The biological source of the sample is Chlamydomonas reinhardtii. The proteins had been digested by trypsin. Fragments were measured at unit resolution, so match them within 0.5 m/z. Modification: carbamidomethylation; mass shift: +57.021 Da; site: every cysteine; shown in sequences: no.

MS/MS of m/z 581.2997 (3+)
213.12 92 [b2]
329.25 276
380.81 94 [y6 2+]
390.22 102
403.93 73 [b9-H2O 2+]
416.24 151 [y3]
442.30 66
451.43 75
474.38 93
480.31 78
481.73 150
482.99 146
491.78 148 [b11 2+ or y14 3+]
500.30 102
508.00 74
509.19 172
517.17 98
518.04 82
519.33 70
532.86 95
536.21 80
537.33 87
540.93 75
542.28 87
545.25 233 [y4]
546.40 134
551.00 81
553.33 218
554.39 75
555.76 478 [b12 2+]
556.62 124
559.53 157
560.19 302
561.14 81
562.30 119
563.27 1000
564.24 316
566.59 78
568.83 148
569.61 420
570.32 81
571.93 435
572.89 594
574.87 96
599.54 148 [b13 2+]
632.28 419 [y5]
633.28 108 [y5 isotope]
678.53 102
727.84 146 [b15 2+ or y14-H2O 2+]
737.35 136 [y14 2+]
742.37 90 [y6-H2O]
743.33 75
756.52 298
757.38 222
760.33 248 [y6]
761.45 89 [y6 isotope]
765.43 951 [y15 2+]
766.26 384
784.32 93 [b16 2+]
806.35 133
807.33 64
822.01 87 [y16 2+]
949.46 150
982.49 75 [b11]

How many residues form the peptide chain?
Number of residues: 17.

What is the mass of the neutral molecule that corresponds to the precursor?
Computed: 1740.877 Da. Method: (m/z − 1.00728) × 3.

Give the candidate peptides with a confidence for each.
VLGGSHTTASAQSEQLR
Conf.: almost certain, 99%

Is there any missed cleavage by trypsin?
No missed cleavages.